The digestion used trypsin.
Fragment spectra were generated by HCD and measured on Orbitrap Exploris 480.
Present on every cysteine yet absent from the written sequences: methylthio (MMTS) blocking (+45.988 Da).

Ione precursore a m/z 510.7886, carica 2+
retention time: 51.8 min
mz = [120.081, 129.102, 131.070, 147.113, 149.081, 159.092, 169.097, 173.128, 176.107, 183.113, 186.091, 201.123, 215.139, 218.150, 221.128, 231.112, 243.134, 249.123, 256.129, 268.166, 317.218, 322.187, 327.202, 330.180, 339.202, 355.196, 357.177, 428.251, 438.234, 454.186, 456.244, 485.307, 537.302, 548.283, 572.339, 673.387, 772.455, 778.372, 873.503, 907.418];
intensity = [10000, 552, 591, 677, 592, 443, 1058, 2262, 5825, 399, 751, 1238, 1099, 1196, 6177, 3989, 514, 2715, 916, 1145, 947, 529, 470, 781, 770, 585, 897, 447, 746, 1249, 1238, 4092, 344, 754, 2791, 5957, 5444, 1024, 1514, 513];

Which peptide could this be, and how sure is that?
FTVTSPAVAK (0.99)

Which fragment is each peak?
Imm-F: 120.081
y1-H2O: 129.102
y1: 147.113
int PA: 169.097
y2-NH3: 201.123
y2: 218.150
a2: 221.128
b2-H2O: 231.112
b2: 249.123
int SPA: 256.129
int PAV: 268.166
y3: 317.218
b3-H2O: 330.180
int PAVA: 339.202
int SPAV: 355.196
int TSPA: 357.177
y9-H2O++: 428.251
y5: 485.307
y6: 572.339
y7: 673.387
y8: 772.455
y9: 873.503

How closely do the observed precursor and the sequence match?
The error is -2.4 ppm relative to the theoretical m/z of 510.7898.

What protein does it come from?
TATA element modulatory factor 1 TATA binding domain-containing protein (AXG93_3017s1040, A0A176WHG9), residues 251 to 260.

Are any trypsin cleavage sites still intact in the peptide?
No.

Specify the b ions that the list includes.
b2.